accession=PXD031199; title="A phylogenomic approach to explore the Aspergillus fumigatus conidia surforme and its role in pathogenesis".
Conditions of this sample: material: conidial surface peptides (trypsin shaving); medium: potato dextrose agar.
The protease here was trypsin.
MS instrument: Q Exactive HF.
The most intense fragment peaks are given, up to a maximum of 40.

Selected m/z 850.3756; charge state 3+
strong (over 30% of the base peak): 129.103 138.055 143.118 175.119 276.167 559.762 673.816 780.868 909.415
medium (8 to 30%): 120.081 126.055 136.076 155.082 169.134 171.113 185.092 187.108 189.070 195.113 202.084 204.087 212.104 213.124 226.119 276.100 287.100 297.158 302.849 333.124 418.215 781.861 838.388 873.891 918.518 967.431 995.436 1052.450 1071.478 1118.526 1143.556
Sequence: GSMGLNGDAADVDIDENRENAETR [confident]
Modifications: none; Chemical formula: C99H161N33O44S; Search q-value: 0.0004
Annotation: GL-CO internal (143.118); GL internal (171.113); y(1) (175.119); MG internal (189.070); b(3) (276.100); y(2) (276.167); NGD internal (287.100); b(4) (333.124); y(9)++ (559.762); y(11)++ (673.816); y(13)++ (780.868); y(14)++ (838.388); y(15)++ (873.891); y(16)++ (909.415); y(18)++ (995.436); y(19)++ (1052.450); y(9) (1118.526)